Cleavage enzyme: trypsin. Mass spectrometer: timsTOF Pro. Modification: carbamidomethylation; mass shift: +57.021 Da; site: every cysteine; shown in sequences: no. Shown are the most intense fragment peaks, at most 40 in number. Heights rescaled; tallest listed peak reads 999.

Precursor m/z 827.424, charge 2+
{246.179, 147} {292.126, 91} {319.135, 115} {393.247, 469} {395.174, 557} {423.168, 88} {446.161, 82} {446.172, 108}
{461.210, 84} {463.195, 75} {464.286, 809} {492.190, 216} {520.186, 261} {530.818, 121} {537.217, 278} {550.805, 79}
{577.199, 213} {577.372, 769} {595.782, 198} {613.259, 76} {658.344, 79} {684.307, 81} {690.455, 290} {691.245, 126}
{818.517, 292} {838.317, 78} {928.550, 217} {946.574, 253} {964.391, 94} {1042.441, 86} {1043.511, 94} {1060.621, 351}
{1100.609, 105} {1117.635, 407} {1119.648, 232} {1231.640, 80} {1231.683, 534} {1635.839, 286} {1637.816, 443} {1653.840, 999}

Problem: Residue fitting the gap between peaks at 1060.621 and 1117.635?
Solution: Taking the difference yields 57.014, in agreement with glycine (G), residue mass 57.021.

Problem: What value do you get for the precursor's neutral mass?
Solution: By the relation M = (m/z − 1.00728) × 2, M is 1652.833 Da.

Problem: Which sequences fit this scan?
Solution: {"MSGFNGNQQILAFVK": "secure"}

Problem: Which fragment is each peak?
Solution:
246.179 y2
393.247 y3
464.286 y4
577.372 y5
690.455 y6
818.517 y7
946.574 y8
1060.621 y9
530.818 y9++
1117.635 y10
1231.683 y11
423.168 b4
537.217 b5
964.391 b9
1100.609 y10-NH3
550.805 y10-NH3++
520.186 b5-NH3
577.199 b6-NH3
691.245 b7-NH3
395.174 a4
1653.840 precursor

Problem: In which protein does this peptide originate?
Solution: CarboxypepD_reg-like domain-containing protein (SAMN05444388_101465, A0A1M5GLI3), residues 224 to 238; it is shared, with other genes numbering 1.

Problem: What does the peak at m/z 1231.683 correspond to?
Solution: The peak at m/z 1231.683 is the ion y11, which here means the last 11 residues (NGNQQILAFVK), charge 1+.